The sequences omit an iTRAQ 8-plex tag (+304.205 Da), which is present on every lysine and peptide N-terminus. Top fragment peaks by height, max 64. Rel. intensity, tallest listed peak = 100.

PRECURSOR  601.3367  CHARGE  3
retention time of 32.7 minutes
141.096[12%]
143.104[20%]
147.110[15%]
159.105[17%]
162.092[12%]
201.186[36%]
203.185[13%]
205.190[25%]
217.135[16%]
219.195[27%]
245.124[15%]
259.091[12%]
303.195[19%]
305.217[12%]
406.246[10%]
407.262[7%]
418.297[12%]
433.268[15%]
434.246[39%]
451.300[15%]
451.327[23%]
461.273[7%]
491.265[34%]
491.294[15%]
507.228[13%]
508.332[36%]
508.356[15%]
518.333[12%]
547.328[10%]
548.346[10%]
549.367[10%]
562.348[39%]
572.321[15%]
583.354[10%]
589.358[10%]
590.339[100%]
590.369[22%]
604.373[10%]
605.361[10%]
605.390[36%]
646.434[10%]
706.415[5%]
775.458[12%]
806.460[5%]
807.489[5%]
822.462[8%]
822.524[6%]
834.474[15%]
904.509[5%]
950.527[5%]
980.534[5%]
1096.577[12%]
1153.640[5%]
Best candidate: EGVPFFDTPGK [0.99]
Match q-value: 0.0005
Protein's organism: Thermococcus eurythermalis
Measured neutral mass: 1800.988 Da
Annotated peaks:
* 217.135 = PF-CO internal
* 245.124 = PF internal
* 303.195 = y3++
* 406.246 = a1
* 434.246 = b1
* 451.327 = y1
* 491.265 = b2
* 491.294 = y2-NH3
* 508.332 = y2
* 562.348 = a3
* 572.321 = b3-H2O
* 590.339 = b3
* 605.390 = y3
* 706.415 = y4
* 806.460 = a5
* 834.474 = b5
* 950.527 = y6-H2O
* 1096.577 = b7

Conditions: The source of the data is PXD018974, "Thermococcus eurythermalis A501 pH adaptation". Origin (species): Thermococcus eurythermalis. The sample: strain: A501; material: cells; medium: Thermococcales rich medium; time: mid-exponential phase; mixed conditions: pH 4, pH 7 (control), pH 9; genome: CP008887-CP008888. The enzyme used for digestion was trypsin. Run on TripleTOF 5600.